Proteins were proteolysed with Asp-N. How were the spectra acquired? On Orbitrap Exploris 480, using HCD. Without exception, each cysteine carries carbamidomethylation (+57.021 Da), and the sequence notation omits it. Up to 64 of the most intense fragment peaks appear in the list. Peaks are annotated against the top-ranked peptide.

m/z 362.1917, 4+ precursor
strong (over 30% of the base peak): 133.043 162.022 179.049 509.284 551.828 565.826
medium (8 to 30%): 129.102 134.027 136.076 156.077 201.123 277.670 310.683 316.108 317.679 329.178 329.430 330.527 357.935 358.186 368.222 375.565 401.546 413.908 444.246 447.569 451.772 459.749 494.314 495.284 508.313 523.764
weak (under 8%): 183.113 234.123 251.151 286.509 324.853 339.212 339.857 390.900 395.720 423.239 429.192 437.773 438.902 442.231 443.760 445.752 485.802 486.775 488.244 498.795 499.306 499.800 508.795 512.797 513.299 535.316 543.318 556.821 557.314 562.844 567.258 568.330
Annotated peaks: {"C(cam) immonium": 133.043, "Y immonium": 136.076, "y1": 179.049, "y2": 316.108, "b8+++": 339.857, "parent-NH3++++": 357.935, "parent-NH3++++ isotope": 358.186, "b6++": 395.720, "y9+++": 401.546, "b10+++": 423.239, "y3": 429.192, "y10+++": 444.246, "b7++": 459.749, "y7++": 488.244, "b8++": 509.284, "y8++": 523.764, "b9-H2O++": 556.821, "b9-NH3++": 557.314, "b9++": 565.826}
Shortlist:
1. DKRAYRQVLHC, very high, 99%
PTMs: only the fixed ones
Theoretical neutral mass: 1444.7358 Da
Precursor mass error: +1.3 ppm
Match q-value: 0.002
Measured neutral mass: 1444.738 Da
Cleavage: one end was not made by the enzyme